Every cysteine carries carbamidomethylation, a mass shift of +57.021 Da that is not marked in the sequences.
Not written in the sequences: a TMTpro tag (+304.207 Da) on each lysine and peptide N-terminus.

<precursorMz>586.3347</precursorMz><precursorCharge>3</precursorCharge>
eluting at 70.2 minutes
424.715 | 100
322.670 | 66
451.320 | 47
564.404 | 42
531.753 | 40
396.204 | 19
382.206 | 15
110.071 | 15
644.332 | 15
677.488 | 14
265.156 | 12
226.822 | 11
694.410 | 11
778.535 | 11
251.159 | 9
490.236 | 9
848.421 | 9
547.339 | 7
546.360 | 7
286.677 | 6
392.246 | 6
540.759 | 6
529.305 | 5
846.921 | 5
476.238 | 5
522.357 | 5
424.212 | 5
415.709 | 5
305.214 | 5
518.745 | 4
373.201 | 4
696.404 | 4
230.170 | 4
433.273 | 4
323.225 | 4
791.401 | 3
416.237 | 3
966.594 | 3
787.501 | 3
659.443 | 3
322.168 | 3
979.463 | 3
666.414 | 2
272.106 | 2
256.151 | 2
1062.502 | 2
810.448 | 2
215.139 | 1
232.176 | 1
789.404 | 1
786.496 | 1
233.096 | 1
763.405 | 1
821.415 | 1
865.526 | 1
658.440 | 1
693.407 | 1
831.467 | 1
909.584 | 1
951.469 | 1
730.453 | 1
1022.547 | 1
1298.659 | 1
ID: SHDFGMTLLK
Estimated probability: 99%
Elemental formula: C67[13C]14H131N15[15N]4O21S
Calculated mass: 1755.9839 Da
Intensity explained: 76%
Bond coverage: 9 of 9
Organism: Bdellovibrio bacteriovorus
Observed mass: 1755.982 Da
Order not fixed by the main ion series: none
Peak annotations: 451.320: y1, 564.404: y2, 677.488: y3, 778.535: y4, 909.584: y5, 966.594: y6, 392.246: b1, 529.305: b2, 265.156: b2++, 644.332: b3, 322.670: b3++, 791.401: b4, 396.204: b4++, 848.421: b5, 424.715: b5++, 979.463: b6, 490.236: b6++, 540.759: b7++, 256.151: b2-H2O++, 415.709: b5-H2O++, 1062.502: b7-H2O, 531.753: b7-H2O++, 763.405: a4, 951.469: a6, 215.139: int(TL), 233.096: int(MT), 110.071: immonium H, 305.214: intact tag

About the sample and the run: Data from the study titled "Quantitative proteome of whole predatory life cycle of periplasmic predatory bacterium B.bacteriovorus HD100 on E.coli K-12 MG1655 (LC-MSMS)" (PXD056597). The biological source of the sample is Bdellovibrio bacteriovorus HD100. Conditions of this sample: strain: HD100 and K-12 MG1655; material: cell pellet; genotype: wild type; medium: Ca/HEPES buffer. Proteins were proteolysed with trypsin. Spectra were acquired on Orbitrap Fusion Lumos.